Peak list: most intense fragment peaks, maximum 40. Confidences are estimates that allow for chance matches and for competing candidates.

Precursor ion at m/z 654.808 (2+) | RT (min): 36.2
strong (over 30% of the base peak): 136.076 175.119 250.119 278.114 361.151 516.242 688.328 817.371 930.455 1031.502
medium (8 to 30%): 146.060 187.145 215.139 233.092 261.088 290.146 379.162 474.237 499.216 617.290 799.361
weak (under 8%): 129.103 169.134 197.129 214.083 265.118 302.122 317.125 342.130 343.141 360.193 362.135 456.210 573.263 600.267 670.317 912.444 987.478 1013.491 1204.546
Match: NYTIEATPEDR (confidence 0.99)
Modifications: none
Chemical formula: C55H85N15O22
Explained intensity: 91%
Bond coverage: 8 of 10
Stretches of unproven order: N1-Y2, P8-E9
Fragment annotation:
ion	m/z
y1+	175.119
y2+	290.146
y4+	516.242
y5+	617.290
y6+	688.328
y7+	817.371
y8+	930.455
y9+	1031.502
b2+	278.114
b3+	379.162
y4-NH3+	499.216
y5-NH3+	600.267
y6-H2O+	670.317
y7-H2O+	799.361
y8-H2O+	912.444
y9-H2O+	1013.491
b2-NH3+	261.088
b3-H2O+	361.151
b3-NH3+	362.135
b4-H2O+	474.237
a2+	250.119
TI-CO internal	187.145
TI-H2O internal	197.129
TI internal	215.139
YT internal	265.118
PED internal	342.130
imm(Y)	136.076

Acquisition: The study asks how loss of mitochondrial tRNA and ribosomal protein genes has reshaped the mitochondrial translation machinery, by comparing proteomes of purified mitochondria, purified chloroplasts and total leaf tissue across flowering plants with different mitochondrial gene content. Two biological replicates were taken per species and sample type. This subset holds the Arabidopsis thaliana purified chloroplast replicates. Enzymatic digestion was performed using trypsin. For these measurements the instrument was Q Exactive HF and fragmentation was done by HCD.